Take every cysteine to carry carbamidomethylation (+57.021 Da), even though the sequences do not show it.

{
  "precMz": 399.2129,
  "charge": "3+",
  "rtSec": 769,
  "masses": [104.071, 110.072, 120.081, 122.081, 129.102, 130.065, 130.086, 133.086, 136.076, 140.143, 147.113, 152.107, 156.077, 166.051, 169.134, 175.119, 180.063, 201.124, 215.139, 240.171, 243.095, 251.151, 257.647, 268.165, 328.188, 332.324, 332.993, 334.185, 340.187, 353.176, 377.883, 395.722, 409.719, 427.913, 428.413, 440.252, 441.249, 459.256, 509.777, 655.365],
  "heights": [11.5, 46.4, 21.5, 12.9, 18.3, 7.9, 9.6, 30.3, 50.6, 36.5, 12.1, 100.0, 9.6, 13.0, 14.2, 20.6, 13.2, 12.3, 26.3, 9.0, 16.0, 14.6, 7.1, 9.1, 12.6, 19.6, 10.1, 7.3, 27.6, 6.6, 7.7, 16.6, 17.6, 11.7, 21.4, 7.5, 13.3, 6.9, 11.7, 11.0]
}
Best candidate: LHK[Crotonyl]AHYVLM[Oxidation]
Estimated confidence: 45%
Runners-up: something unlisted [55%]
Neutral mass: 1194.617 Da
Peak identities: imm. H = 110.072, imm. Y = 136.076, y1 = 166.051, y2-CH4SO = 215.139, b2 = 251.151, b5(2+) = 328.188, p-CH4SO(3+) = 377.883, b6(2+) = 409.719, b7(2+) = 459.256, b5 = 655.365

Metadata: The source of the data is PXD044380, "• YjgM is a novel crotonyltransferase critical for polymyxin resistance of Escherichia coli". Sample origin: Escherichia coli. The study asks whether lysine crotonylation occurs in Escherichia coli and how the crotonyltransferase YjgM affects polymyxin resistance through crotonylation of PmrA. Crotonylated peptides were enriched from whole-cell protein digests and analysed by LC-MS/MS. Only one wild-type run is deposited here. Sample details: material: whole-cell protein; genotype: wild type; extract: crotonyl-lysine peptide enrichment. Enzyme: trypsin. Recorded with HCD fragmentation (instrument: Q Exactive).